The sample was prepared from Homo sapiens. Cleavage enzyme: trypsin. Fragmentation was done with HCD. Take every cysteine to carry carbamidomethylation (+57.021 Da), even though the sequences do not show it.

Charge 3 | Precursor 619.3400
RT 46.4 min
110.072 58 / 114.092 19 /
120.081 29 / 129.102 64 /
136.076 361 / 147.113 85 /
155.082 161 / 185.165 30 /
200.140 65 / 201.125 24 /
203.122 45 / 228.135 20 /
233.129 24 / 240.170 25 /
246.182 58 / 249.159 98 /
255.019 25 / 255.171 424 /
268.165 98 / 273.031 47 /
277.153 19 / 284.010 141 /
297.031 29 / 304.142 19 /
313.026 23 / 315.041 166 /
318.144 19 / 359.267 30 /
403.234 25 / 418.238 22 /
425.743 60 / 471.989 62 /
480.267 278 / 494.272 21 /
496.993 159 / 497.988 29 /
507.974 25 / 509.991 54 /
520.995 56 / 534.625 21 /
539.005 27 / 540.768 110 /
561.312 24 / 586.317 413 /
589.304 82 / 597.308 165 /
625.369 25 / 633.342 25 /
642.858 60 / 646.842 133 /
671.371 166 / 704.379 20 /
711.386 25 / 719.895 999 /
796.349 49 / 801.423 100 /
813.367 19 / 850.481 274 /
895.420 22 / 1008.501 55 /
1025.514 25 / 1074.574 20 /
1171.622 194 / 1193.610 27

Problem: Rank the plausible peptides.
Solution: [Acetyl]-VIYPGLPSHPQHELVK
Estimated confidence: probable, 90%

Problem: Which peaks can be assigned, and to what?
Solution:
- y1, 147.11
- y2, 246.18
- y3, 359.27
- y5, 625.37
- y7, 850.48
- y7++, 425.74
- y8++, 494.27
- y9, 1074.57
- y10, 1171.62
- y10++, 586.32
- y11++, 642.86
- y12++, 671.37
- y13++, 719.90
- y13+++, 480.27
- y14++, 801.42
- y14+++, 534.63
- b2, 255.17
- b3, 418.24
- y1-H2O, 129.10
- y13-NH3++, 711.39
- a1, 114.09
- int(PG), 155.08
- int(IY-CO), 249.16
- int(PGL), 268.17
- int(IY), 277.15
- int(YPG), 318.14
- int(PQHELV), 704.38
- immonium H, 110.07
- immonium Y, 136.08